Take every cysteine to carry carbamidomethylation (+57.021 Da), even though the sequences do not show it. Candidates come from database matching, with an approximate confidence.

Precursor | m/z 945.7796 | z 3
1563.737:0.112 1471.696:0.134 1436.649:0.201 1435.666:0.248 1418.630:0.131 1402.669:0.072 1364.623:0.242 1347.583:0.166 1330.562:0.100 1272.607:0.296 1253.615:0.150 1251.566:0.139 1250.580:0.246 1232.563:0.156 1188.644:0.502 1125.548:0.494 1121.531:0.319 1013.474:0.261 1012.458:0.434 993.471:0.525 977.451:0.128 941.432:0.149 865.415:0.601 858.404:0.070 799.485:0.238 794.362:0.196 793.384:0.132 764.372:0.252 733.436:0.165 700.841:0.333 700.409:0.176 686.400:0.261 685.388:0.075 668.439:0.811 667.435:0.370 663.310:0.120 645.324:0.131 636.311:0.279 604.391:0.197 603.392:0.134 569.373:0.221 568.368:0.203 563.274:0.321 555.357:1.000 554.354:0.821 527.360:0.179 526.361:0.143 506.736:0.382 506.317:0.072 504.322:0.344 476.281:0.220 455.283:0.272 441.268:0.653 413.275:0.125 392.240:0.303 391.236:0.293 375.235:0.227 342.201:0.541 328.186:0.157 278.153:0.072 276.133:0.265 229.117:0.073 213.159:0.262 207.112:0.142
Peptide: SFVAHHDFALFQANEQQTQCTSLR [99%]
Modified residues: only the fixed ones
Calculated monoisotopic mass: 2834.3195 Da
Precursor mass error: -0.9 ppm
Explained intensity: 43%
Backbone bonds with an ion: 16 of 23
Taxon: Homo sapiens
Observed mass: 2834.317 Da
Ion assignments: a2 = 207.11 | int FQ = 276.13 | y3 = 375.24 | y4 = 476.28 | b9(2+) = 506.74 | b10(2+) = 563.27 | y5 = 636.31 | b12(2+) = 700.84 | y6 = 764.37 | b14(2+) = 793.38 | b7 = 794.36 | y7 = 865.42 | b8 = 941.43 | b17-NH3(2+) = 977.45 | y8 = 993.47 | b9 = 1012.46 | y9 = 1121.53 | b10 = 1125.55 | y10-H2O = 1232.56 | y10 = 1250.58 | y21(2+) = 1251.57 | b11 = 1272.61 | y11-NH3 = 1347.58 | y11 = 1364.62 | y12-NH3 = 1418.63 | y12 = 1435.67 | b13 = 1471.70 | y13 = 1563.74

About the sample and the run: Sample from Homo sapiens. Digested with trypsin. Fragmentation was done with HCD.